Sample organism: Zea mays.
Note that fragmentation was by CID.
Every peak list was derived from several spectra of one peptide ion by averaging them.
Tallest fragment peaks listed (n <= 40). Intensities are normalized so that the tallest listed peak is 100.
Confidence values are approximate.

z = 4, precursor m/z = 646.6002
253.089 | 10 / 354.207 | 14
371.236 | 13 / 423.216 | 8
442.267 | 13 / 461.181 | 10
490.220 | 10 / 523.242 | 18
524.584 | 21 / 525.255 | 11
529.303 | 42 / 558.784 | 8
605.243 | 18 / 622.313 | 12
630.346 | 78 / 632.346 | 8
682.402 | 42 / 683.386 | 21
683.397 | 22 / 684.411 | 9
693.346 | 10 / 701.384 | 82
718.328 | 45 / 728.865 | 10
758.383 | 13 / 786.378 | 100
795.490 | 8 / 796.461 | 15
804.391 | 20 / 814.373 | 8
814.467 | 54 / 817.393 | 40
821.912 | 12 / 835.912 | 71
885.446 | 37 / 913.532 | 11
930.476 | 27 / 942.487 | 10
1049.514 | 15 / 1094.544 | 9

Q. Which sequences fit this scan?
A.
1. HADHLALGPHPPAAADVVLATSAPVR: confident, 99%

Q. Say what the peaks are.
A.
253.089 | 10 int. DH / 354.207 | 14 y3-NH3
371.236 | 13 y3 / 423.216 | 8 ?
442.267 | 13 y4 / 461.181 | 10 b4
490.220 | 10 ? / 523.242 | 18 int. PPAAAD
524.584 | 21 b16+++ / 525.255 | 11 b10++
529.303 | 42 y5 / 558.784 | 8 ?
605.243 | 18 ? / 622.313 | 12 b12++
630.346 | 78 y6 / 632.346 | 8 ?
682.402 | 42 ? / 683.386 | 21 ?
683.397 | 22 ? / 684.411 | 9 ?
693.346 | 10 b14++ / 701.384 | 82 y7
718.328 | 45 ? / 728.865 | 10 b15++
758.383 | 13 b7 / 786.378 | 100 b16++
795.490 | 8 ? / 796.461 | 15 y8-H2O
804.391 | 20 ? / 814.373 | 8 ?
814.467 | 54 y8 / 817.393 | 40 ?
821.912 | 12 ? / 835.912 | 71 b17++
885.446 | 37 b18++ / 913.532 | 11 y9
930.476 | 27 ? / 942.487 | 10 ?
1049.514 | 15 b10 / 1094.544 | 9 ?

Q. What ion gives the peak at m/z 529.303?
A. The peak at m/z 529.303 belongs to y5, i.e. the last 5 residues (SAPVR), charge 1+.

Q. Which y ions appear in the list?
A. y3, y4, y5, y6, y7, y8 and y9.